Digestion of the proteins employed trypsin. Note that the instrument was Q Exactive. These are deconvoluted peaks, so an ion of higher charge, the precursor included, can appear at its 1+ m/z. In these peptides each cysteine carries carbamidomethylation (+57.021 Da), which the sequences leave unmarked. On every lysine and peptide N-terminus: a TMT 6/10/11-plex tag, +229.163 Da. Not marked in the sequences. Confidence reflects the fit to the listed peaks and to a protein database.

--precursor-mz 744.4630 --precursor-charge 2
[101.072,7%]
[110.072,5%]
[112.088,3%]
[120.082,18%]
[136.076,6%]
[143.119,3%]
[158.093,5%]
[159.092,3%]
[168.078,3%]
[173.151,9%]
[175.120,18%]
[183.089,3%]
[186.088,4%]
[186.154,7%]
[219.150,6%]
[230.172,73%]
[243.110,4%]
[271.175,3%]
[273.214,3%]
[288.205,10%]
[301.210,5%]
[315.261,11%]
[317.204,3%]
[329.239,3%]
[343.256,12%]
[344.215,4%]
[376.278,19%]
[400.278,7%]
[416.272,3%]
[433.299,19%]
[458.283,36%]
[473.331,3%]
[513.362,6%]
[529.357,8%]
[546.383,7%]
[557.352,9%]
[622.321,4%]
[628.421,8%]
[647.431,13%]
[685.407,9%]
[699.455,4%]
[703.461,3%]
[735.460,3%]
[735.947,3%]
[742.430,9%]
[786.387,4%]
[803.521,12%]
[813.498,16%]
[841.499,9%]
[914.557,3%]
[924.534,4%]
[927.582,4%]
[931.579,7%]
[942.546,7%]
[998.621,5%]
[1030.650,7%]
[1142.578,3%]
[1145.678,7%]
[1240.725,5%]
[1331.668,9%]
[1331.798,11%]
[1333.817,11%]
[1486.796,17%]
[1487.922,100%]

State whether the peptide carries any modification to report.
The answer is no.

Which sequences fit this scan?
IDVQGVTIGK
Probability correct: 0.99

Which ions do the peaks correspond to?
mz,ion
101.07,imm(Q)
230.17,intact tag
315.26,a1
343.26,b1
376.28,y1
416.27,y2-NH3
433.30,y2
458.28,b2
529.36,a3
546.38,y3
557.35,b3
647.43,y4
685.41,b4
735.46,precursor-H2O++
735.95,precursor-NH3++
742.43,b5
803.52,y6
841.50,b6
914.56,y7-NH3
924.53,b7-H2O
931.58,y7
942.55,b7
1030.65,y8
1145.68,y9
1487.92,precursor

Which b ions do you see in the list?
b1, b2, b3, b4, b5, b6 and b7.

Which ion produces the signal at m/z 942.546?
The ion b7 gives the peak at m/z 942.546; it corresponds to the first 7 residues (IDVQGVT), charge 1+.